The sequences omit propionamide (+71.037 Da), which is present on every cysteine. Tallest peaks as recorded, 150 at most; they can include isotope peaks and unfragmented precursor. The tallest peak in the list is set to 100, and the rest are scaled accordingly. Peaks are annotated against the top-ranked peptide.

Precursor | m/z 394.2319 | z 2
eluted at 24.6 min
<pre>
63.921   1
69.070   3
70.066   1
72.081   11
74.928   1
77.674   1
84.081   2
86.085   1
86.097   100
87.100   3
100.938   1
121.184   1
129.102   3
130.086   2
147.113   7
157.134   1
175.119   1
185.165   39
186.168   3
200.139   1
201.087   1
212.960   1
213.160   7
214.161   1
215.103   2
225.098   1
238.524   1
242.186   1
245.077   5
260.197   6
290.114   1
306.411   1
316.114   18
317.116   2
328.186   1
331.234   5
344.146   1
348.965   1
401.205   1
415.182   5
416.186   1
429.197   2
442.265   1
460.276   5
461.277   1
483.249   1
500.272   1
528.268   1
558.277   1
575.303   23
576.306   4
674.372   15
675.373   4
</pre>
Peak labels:
ion	m/z
y1+ +K	147.113
y2+ +I	260.197
y3+ +A	331.234
y4+ +E	460.276
y5+ +D	575.303
y6+ +V	674.372
b2+ +IV	213.160
b3+ +D	328.186
b5+ +EA	528.268
y1-H2O+	129.102
y1-NH3+	130.086
y2-H2O+	242.186
y4-H2O+	442.265
y5-NH3+	558.277
a2+	185.165
a5+	500.272
EA internal	201.087
VD internal	215.103
DE internal	245.077
DEA internal	316.114
VDE internal	344.146
VDEA internal	415.182
DEAI internal	429.197
V immonium	72.081
K-NH3 immonium	84.081
L/I immonium	86.097
L/I immonium iso1	87.100
a2+ iso1	186.168
b2+ iso1	214.161
DEA internal iso1	317.116
VDEA internal iso1	416.186
y4+ iso1	461.277
y5+ iso1	576.306
y6+ iso1	675.373
Top candidate: IVDEAIK
P(correct): 0.99
PTMs: none
Calculated mass: 786.4487 Da
Precursor error: +0.7 ppm
Share of listed intensity explained: 96%
Bond coverage: 6 of 6
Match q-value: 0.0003
Precursor neutral mass: 786.449 Da

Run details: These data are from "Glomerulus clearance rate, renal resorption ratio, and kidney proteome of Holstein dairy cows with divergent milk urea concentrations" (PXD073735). Sample source (organism): Bos taurus. Conditions of this sample: strain: German Holstein; material: kidney cortex and medulla; medium: total mixed ration, 15% crude protein. Digestion enzyme: trypsin. Run on Q Exactive HF.